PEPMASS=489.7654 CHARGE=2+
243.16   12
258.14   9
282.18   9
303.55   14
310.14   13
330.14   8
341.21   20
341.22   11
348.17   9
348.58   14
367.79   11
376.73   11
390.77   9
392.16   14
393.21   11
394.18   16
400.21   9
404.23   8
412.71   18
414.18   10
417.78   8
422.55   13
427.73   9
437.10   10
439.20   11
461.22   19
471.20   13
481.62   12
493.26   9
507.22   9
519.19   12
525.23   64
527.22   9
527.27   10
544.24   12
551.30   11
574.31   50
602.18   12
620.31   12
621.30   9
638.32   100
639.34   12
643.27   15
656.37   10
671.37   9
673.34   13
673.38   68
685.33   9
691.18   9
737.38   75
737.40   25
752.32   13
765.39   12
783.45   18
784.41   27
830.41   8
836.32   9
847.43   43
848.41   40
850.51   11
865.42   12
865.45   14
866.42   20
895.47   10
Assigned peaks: {"525.23": "y(5)", "638.32": "y(6) +L", "737.38": "y(7) +V", "865.45": "y(8) +Q", "341.22": "b(3) +IQV", "507.22": "y(5)-H2O", "574.31": "y(6)-CH4SO", "620.31": "y(6)-H2O", "673.38": "y(7)-CH4SO", "847.43": "y(8)-H2O", "848.41": "y(8)-NH3"}
Possible sequences:
1) IQVLSM[Oxidation]SGK | 99%
Formula: C41H75N11O14S | Monoisotopic mass: 977.5216 Da | Mass error: -5.4 ppm | Matched intensity: 43% | Bonds covered: 4 of 8 | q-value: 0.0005 | From protein: Mitochondrial ornithine transporter 1 (SLC25A15, Q2KHW4) | Residues: 237-245 | Precursor neutral mass: 977.516 Da | Residues whose order the peaks leave open: S5-K9

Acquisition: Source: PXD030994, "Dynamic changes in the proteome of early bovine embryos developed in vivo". Derived from Bos taurus. Proteins were subjected to digestion with trypsin. Instrument: timsTOF Pro.